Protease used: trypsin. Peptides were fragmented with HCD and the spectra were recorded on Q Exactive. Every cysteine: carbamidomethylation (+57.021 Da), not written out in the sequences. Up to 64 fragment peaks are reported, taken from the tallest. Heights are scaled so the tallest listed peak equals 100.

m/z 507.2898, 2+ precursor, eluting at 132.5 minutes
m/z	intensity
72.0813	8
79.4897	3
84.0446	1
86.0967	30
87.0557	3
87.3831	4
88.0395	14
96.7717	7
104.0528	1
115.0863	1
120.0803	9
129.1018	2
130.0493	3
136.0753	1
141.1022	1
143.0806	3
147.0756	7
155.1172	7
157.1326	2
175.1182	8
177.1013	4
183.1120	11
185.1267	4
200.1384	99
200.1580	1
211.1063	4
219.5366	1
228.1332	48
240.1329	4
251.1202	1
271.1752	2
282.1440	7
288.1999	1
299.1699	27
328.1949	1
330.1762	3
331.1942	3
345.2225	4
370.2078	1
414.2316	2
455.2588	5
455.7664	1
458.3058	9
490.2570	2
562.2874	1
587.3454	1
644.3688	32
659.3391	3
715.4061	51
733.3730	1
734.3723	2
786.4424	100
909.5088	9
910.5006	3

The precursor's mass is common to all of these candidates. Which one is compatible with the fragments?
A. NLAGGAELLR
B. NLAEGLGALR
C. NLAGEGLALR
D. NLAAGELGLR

D, peptide NLAAGELGLR. Matched b and y ion counts: 6 for A, 6 for B, 6 for C and 11 for D.

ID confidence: very high
Fragment matches:
* 175.1182 = y1 +R
* 288.1999 = y2 +L
* 345.2225 = y3 +G
* 458.3058 = y4 +L
* 587.3454 = y5 +E
* 644.3688 = y6 +G
* 715.4061 = y7 +A
* 786.4424 = y8 +A
* 228.1332 = b2 +NL
* 299.1699 = b3 +A
* 370.2078 = b4 +A
* 328.1949 = y3-NH3
* 211.1063 = b2-NH3
* 282.1440 = b3-NH3
* 87.0557 = a1
* 200.1384 = a2
* 271.1752 = a3
* 115.0863 = int. AA-CO
* 143.0806 = int. AA
* 157.1326 = int. LA-CO
* 185.1267 = int. LA
* 84.0446 = imm. E-H2O
* 86.0967 = imm. L/I